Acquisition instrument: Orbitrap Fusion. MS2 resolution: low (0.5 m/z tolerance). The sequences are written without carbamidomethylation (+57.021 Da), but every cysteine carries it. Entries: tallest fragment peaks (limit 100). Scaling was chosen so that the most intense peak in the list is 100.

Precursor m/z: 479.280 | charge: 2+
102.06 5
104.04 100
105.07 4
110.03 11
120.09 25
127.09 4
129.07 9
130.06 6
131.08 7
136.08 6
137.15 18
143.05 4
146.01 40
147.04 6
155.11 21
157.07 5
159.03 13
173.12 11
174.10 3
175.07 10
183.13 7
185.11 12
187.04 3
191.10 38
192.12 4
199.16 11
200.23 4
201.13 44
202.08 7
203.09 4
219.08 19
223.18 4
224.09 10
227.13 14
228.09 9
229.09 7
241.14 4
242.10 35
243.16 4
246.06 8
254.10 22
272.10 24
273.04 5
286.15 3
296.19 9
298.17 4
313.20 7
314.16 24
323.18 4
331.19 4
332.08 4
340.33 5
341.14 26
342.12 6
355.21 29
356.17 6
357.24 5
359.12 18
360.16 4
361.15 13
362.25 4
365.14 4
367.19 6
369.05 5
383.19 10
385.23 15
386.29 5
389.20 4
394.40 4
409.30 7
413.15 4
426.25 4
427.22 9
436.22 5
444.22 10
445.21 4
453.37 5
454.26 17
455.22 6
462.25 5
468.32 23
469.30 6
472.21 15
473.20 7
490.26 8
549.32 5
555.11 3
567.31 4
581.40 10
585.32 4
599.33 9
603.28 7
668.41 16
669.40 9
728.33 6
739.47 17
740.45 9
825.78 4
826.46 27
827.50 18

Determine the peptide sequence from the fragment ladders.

The precursor appears at m/z 479.280 with charge 2+; its neutral mass is 956.545 Da.

Beginning at water plus a proton (19.018), read the y ions from the C-terminus:
y(n) 155.11: +136.09 = an unassigned stretch
y(n) 242.10: +86.99 = S
y(n) 355.21: +113.11 = L/I
y(n) 468.32: +113.11 = L/I
y(n) 581.40: +113.08 = L/I
y(n) 668.41: +87.01 = S
y(n) 739.47: +71.06 = A
y(n) 826.46: +86.99 = S
Beyond the last y ion, up to the whole peptide (MH+): 131.09 = M

b ions, from the N-terminus, starting at a proton (1.007):
b2 219.08: +218.07 = possibly A + F, or A + M(+15.99), or M + S (order not shown)
b(n) 490.26: +271.18 = possibly D + R (order not shown)
b(n) 603.28: +113.02 = L/I
MH+ less water exceeds the last b ion by 336.26, corresponding to an unassigned stretch

The steps fix MSASLLLS[136.09], where a mass stands for residues that they leave open. L stands for leucine or isoleucine, which have the same mass.

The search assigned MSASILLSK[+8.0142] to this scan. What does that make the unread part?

K[+8.0142] accounts for the 136.09 gap (calc. 136.109).
Peptide mass: 956.546 Da (calculated).

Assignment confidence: 99%
Matched peaks:
155.11 y1+
242.10 y2+
355.21 y3+
468.32 y4+
581.40 y5+
668.41 y6+
739.47 y7+
826.46 y8+
219.08 b2+
490.26 b5+
603.28 b6+
224.09 y2-H2O+
201.13 b2-H2O+
272.10 b3-H2O+
359.12 b4-H2O+
472.21 b5-H2O+
585.32 b6-H2O+
191.10 a2+
462.25 a5+
356.17 y3+ isotope
360.16 b4-H2O+ isotope
469.30 y4+ isotope
740.45 y7+ isotope
827.50 y8+ isotope